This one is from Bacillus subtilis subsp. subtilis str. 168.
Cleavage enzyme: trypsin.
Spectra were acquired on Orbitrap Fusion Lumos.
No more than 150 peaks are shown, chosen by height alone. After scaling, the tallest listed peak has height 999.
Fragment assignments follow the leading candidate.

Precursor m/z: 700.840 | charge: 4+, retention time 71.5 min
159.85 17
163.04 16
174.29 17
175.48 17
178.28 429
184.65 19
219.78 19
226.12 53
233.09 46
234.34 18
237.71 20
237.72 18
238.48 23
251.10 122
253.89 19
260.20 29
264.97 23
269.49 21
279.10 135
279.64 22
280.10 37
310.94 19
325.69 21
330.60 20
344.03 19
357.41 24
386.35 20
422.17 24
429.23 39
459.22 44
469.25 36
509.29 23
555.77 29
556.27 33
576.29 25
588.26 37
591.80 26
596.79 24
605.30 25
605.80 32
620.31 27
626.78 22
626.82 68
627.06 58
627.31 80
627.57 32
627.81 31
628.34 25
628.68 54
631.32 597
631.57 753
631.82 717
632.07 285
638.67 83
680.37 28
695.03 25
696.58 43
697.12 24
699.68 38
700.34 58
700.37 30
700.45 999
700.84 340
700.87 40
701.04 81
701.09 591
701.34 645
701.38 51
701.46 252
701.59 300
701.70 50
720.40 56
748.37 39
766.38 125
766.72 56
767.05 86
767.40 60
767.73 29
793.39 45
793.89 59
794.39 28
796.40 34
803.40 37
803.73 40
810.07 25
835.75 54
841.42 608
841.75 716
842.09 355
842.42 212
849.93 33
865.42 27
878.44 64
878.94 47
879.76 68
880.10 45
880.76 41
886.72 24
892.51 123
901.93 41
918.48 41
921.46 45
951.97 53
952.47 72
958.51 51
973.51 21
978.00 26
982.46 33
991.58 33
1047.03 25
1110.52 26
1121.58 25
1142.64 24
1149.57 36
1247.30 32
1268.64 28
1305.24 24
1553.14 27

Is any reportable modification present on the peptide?
None to report.

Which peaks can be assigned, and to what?
ion	m/z
a2	251.10
b2	279.10
b2 iso1	280.10
y7(2+)	429.23
internal PQSLGH	620.31
y22(4+)	631.32
y22(4+) iso1	631.57
y22(4+) iso2	631.82
y22(4+) iso3	632.07
parent-NH3(4+)	696.58
parent(4+)	700.84
parent(4+) iso1	701.09
parent(4+) iso2	701.34
parent(4+) iso3	701.59
y6	720.40
y20(3+)	766.38
y20(3+) iso1	766.72
y20(3+) iso2	767.05
y13(2+)	793.39
y13(2+) iso1	793.89
y13(2+) iso2	794.39
y22(3+)	841.42
y22(3+) iso1	841.75
y22(3+) iso2	842.09
y22(3+) iso3	842.42
y14(2+)	849.93
y15(2+)	878.44
y15(2+) iso1	878.94
y23(3+)	879.76
y23(3+) iso1	880.10
y16(2+)	951.97
y16(2+) iso1	952.47
y8	958.51
y9	1121.58
y10	1268.64

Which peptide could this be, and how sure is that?
YDPQSLGHFGLSTEFYTHFTSPIR
Estimated confidence: 99%
Other contenders: -